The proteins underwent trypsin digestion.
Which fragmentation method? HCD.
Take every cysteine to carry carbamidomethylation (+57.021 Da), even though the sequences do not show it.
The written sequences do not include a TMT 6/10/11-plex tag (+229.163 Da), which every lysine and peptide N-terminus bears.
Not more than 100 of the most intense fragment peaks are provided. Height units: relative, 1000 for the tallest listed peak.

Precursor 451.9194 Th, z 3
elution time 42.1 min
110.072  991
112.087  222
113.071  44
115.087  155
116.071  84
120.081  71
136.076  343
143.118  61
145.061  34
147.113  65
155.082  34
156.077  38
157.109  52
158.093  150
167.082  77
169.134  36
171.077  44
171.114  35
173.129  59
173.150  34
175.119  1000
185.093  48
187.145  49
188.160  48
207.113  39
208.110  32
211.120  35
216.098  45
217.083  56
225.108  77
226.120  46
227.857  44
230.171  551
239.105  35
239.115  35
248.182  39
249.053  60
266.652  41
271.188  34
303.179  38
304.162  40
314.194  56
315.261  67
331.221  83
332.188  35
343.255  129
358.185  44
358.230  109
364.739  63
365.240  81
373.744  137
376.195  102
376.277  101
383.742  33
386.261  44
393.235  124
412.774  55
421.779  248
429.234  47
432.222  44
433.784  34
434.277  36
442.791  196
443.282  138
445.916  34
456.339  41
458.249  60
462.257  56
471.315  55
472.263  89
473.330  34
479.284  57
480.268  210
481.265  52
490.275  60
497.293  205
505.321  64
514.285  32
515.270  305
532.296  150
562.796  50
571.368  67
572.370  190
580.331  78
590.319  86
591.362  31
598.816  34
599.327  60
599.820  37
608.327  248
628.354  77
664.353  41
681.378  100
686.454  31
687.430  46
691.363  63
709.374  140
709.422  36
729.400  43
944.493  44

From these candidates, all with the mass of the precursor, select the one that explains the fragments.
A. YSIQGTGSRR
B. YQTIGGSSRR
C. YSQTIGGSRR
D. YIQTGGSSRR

Answer: C (YSQTIGGSRR).

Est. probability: 0.99
Fragment assignments:
  175.119 y_1+
  230.171 tag ion
  136.076 imm. Y
  515.270 y_5-NH3+
  608.327 b_3+
  112.087 imm. R-NH3
  480.268 b_2+
  158.093 y_1-NH3+
  532.296 y_5+
  709.374 b_4+
  393.235 b_1+
  681.378 a_4+
  472.263 y_9-H2O++
  590.319 b_9++
  331.221 y_2+
  365.240 a_1+
  580.331 a_3+
  628.354 y_6-NH3+
  691.363 b_4-H2O+
  458.249 y_4-NH3+
  462.257 b_2-H2O+
  314.194 y_2-NH3+
  481.265 y_9++
  157.109 y_1-H2O+
  429.234 y_8-NH3++
  358.185 int GGSR
  944.493 y_9-NH3+
  729.400 y_7-NH3+
  266.652 y_5++
  445.916 prec-H2O+++
  514.285 y_5-H2O+